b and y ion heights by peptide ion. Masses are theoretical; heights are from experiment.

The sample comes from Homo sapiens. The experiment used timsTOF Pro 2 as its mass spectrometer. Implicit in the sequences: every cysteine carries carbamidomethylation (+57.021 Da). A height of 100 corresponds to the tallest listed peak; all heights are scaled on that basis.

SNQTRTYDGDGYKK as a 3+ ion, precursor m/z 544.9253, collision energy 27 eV
275.208 100 y(2)
495.293 59 y(4)
652.318 84 y(11)++
667.341 64 y(6)
716.347 83 y(12)++
782.368 50 y(7)

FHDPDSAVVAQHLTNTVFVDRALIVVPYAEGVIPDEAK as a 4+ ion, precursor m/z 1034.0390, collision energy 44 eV
285.135 49 b(2)
400.162 50 b(3)
559.272 58 y(5)
612.241 17 b(5)
644.825 100 y(12)++
672.356 59 y(6)
694.359 65 y(13)++
709.347 87 b(13)++
759.870 36 b(14)++
771.425 47 y(7)
828.446 27 y(8)
957.489 12 y(9)
1028.526 49 y(10)
1097.532 57 b(20)++
1167.543 24 b(11)
1191.589 21 y(11)
1288.642 39 y(12)

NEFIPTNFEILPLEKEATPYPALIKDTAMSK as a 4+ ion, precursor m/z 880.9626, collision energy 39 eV
391.161 100 b(3)
436.222 15 y(4)
504.245 32 b(4)
539.302 23 y(10)++
587.829 40 y(11)++
652.297 19 y(6)
702.346 29 b(6)
717.887 33 y(13)++
780.392 26 y(7)
868.450 47 y(16)++
932.498 30 y(17)++
993.515 13 b(17)++
1006.560 23 y(9)
1053.561 39 y(19)++
1077.597 7 y(10)
1092.565 35 b(19)++
1102.088 39 y(20)++
1174.096 38 b(20)++
1174.650 34 y(11)
1205.584 13 b(10)
1215.172 44 y(22)++
1279.693 29 y(23)++
1353.227 30 y(24)++
1434.766 18 y(13)
1535.814 8 y(14)

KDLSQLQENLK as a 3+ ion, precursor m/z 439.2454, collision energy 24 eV
357.213 78 b(3)
374.240 100 y(3)
444.245 94 b(4)
503.282 83 y(4)
572.304 58 b(5)
631.341 48 y(5)
685.388 49 b(6)
744.425 59 y(6)

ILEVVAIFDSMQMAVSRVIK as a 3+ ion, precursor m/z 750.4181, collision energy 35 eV
227.175 16 b(2)
581.825 19 y(10)++
625.341 22 y(11)++
682.855 24 y(12)++
756.389 18 y(13)++
897.984 25 y(16)++
995.529 18 b(18)++
1012.039 100 y(18)++
1087.603 6 b(10)
1249.676 11 y(11)
1364.703 13 y(12)